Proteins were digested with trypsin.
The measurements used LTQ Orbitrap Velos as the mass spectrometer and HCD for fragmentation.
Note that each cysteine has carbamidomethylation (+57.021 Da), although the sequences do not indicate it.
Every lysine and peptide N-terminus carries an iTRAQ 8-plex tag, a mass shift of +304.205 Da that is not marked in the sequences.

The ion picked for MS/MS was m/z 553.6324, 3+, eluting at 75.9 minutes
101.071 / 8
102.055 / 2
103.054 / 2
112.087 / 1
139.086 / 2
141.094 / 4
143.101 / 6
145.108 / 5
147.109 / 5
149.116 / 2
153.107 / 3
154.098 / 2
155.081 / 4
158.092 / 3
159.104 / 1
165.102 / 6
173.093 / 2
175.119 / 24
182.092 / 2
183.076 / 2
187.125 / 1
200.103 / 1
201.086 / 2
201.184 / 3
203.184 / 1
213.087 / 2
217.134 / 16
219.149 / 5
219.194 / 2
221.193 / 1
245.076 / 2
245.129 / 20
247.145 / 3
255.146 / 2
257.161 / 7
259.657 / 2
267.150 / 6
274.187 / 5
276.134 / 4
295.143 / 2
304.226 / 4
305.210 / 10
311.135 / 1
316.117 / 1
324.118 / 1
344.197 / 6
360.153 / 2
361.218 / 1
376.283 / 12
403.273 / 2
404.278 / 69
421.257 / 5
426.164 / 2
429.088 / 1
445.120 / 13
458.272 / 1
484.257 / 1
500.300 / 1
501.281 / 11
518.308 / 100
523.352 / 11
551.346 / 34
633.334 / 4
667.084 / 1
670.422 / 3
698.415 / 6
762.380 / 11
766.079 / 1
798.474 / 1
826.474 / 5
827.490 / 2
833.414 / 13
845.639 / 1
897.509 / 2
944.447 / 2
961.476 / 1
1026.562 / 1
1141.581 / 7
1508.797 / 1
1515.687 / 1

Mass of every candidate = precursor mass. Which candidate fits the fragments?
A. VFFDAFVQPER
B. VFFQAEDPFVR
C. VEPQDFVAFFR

It's B: VFFQAEDPFVR. The matched b and y ions number 5 for A, 16 for B and 2 for C.

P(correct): 99%
Peaks accounted for: 101.071 is Imm-Q; 102.055 is Imm-E; 112.087 is Imm-R-NH3; 158.092 is y1-NH3; 173.093 is int AE-CO; 175.119 is y1; 183.076 is int AE-H2O; 200.103 is int QA; 201.086 is int AE; 213.087 is int DP; 217.134 is int PF-CO; 219.149 is int FV-CO; 245.076 is int ED; 245.129 is int PF; 247.145 is int FV; 257.161 is y2-NH3; 259.657 is y4^2; 267.150 is int FF-CO; 274.187 is y2; 276.134 is int FQ; 295.143 is int FF; 305.210 is whole tag; 316.117 is int AED; 344.197 is int PFV; 360.153 is int DPF; 376.283 is a1; 404.278 is b1; 421.257 is y3; 500.300 is y4-H2O; 501.281 is y4-NH3; 518.308 is y4; 523.352 is a2; 551.346 is b2; 633.334 is y5; 670.422 is a3; 698.415 is b3; 762.380 is y6; 798.474 is a4; 826.474 is b4; 827.490 is b4 M+1; 833.414 is y7; 897.509 is b5; 944.447 is y8-NH3; 961.476 is y8; 1026.562 is b6; 1141.581 is b7